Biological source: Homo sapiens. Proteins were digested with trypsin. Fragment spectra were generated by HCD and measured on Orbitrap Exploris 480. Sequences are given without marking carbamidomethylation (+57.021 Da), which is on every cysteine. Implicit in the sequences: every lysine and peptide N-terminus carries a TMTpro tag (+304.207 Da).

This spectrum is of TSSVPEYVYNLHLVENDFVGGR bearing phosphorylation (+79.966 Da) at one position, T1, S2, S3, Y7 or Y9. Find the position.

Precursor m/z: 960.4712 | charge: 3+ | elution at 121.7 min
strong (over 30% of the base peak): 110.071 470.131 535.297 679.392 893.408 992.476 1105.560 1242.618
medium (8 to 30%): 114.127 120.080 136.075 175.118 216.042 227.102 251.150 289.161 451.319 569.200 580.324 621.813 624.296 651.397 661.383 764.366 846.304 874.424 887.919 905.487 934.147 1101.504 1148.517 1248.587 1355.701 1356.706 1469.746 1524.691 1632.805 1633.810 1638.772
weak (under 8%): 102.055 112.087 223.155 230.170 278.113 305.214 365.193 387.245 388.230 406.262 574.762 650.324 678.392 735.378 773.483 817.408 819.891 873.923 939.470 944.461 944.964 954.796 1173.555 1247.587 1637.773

What is seen for b7 at 1148.517, b8 at 1247.587 and y14 at 1632.805 fits Y7 and does not fit Y9. Localization to Y7 is in line with b3 at 580.324, b4 at 679.392 and b6 at 905.487; localization to S3 is not. Y7 accounts for b3 at 580.324, b4 at 679.392 and b6 at 905.487, which S2 cannot do. The modified site is Y7, giving TSSVPEY[Phospho]VYNLHLVENDFVGGR.

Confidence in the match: near certain
Assigned peaks: 102.055 = E immonium, 110.071 = H immonium, 112.087 = R-NH3 immonium, 120.080 = F immonium, 136.075 = Y immonium, 175.118 = y1, 216.042 = Y(ph) immonium, 223.155 = LH-CO internal, 227.102 = PE internal, 251.150 = LH internal, 278.113 = YN internal, 289.161 = y3, 305.214 = tag ion, 365.193 = NLH internal, 388.230 = y4, 406.262 = b1, 470.131 = PEY[Phospho] internal, 535.297 = y5, 569.200 = VPEY[Phospho] internal, 580.324 = b3, 621.813 = y11++, 650.324 = y6, 651.397 = a4, 661.383 = b4-H2O, 679.392 = b4, 735.378 = y13++, 764.366 = y7, 846.304 = PEY[Phospho]VYN internal, 887.919 = b12++, 893.408 = y8, 905.487 = b6, 944.461 = b13++, 944.964 = b13++ isotope, 954.796 = prec-NH3+++, 992.476 = y9, 1105.560 = y10, 1148.517 = b7, 1242.618 = y11, 1247.587 = b8, 1248.587 = b8 isotope, 1355.701 = y12, 1356.706 = y12 isotope, 1469.746 = y13, 1524.691 = b10, 1632.805 = y14, 1633.810 = y14 isotope, 1637.773 = b11, 1638.772 = b11 isotope